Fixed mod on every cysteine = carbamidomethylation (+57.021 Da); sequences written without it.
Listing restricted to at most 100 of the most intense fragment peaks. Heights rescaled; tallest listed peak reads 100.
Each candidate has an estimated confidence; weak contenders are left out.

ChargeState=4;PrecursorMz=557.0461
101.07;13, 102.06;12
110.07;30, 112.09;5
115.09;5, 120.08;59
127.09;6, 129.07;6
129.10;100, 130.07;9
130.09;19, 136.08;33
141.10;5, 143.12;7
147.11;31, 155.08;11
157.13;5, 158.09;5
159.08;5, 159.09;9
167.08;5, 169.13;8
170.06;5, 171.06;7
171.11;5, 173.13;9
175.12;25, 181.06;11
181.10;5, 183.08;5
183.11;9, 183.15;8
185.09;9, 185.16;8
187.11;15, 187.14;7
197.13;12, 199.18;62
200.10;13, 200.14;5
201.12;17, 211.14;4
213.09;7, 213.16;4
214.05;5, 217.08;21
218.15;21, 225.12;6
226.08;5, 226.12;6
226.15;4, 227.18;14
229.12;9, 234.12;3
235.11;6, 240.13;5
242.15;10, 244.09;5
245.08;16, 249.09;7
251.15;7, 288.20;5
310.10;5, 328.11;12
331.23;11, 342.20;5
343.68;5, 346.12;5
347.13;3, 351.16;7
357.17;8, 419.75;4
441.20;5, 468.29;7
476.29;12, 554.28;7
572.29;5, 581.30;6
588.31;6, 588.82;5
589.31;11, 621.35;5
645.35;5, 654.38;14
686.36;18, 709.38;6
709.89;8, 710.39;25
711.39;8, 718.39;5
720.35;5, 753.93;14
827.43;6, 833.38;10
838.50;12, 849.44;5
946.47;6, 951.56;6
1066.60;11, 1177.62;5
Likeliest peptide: IIDETM[Oxidation]AQLQDLKNQHLAK
Confidence in the match: 99%
Chemical formula: C95H161N27O32S
Theoretical neutral mass: 2224.1522 Da
Matched intensity: 48%
Cleavages seen: 14 of 18
Order not fixed by the main ion series: E4-T5, L9-Q10, N14-Q15
Fragment ions:
147.11,y1
218.15,y2
331.23,y3
468.29,y4
710.39,y6
838.50,y7
419.75,y7^2+
951.56,y8
476.29,y8^2+
1066.60,y9
654.38,y11^2+
718.39,y12^2+
753.93,y13^2+
827.43,y14^2+
227.18,b2
342.20,b3
572.29,b5
129.10,y1-H2O
130.09,y1-NH3
200.14,y2-H2O
201.12,y2-NH3
1177.62,y10-NH3
588.82,y10-H2O^2+
589.31,y10-NH3^2+
709.89,y12-NH3^2+
554.28,b5-H2O
199.18,a2
328.11,internal-DET-H2O
346.12,internal-DET
357.17,internal-LQD
101.07,imm Q
102.06,imm E
110.07,imm H

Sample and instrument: This sample is of Homo sapiens origin. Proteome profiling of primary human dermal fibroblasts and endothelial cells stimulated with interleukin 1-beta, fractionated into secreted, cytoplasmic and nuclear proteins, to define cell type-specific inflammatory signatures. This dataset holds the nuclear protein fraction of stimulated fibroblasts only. Digestion of the proteins employed trypsin. Fragmentation used: HCD.